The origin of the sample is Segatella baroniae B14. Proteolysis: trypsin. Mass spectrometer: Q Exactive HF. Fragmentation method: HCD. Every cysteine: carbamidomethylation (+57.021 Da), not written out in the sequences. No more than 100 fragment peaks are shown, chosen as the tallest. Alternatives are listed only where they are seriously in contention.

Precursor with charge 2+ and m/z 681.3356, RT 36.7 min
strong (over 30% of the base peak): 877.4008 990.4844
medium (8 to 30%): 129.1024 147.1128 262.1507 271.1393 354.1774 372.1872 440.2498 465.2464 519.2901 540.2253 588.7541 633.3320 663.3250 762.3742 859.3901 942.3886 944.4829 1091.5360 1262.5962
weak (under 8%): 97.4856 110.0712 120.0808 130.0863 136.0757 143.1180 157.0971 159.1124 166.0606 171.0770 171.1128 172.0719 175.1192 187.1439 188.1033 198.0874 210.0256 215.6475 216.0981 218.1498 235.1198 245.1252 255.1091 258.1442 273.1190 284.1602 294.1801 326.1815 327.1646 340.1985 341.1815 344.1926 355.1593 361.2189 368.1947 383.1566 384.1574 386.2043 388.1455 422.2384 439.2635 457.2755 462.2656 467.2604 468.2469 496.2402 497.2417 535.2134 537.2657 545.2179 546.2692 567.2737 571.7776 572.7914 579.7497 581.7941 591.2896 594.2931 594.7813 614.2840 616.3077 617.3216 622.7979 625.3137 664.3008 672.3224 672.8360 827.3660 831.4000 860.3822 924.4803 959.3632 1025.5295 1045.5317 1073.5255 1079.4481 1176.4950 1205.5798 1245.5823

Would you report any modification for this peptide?
Yes. Reportable: formylation on S6.

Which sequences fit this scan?
VGNTLS[Formyl]ENGTVSR, probability 0.90

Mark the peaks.
* 175.1192 = y1
* 262.1507 = y2
* 361.2189 = y3
* 462.2656 = y4
* 519.2901 = y5
* 633.3320 = y6
* 762.3742 = y7
* 877.4008 = y8
* 990.4844 = y9
* 1091.5360 = y10
* 546.2692 = y10 2+
* 1205.5798 = y11
* 1262.5962 = y12
* 157.0971 = b2
* 271.1393 = b3
* 372.1872 = b4
* 245.1252 = y2-NH3
* 344.1926 = y3-NH3
* 616.3077 = y6-NH3
* 859.3901 = y8-H2O
* 860.3822 = y8-NH3
* 1073.5255 = y10-H2O
* 537.2657 = y10-H2O 2+
* 594.7813 = y11-NH3 2+
* 622.7979 = y12-H2O 2+
* 354.1774 = b4-H2O
* 355.1593 = b4-NH3
* 467.2604 = b5-H2O
* 468.2469 = b5-NH3
* 129.1024 = a2
* 172.0719 = int. GN
* 188.1033 = int. NT-CO
* 198.0874 = int. NT-H2O
* 216.0981 = int. NT
* 255.1091 = int. GNT-H2O
* 258.1442 = int. GTV
* 273.1190 = int. GNT
* 386.2043 = int. GNTL

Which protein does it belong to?
Uncharacterized protein (PBR_2836, D8DT83), residues 154 to 166.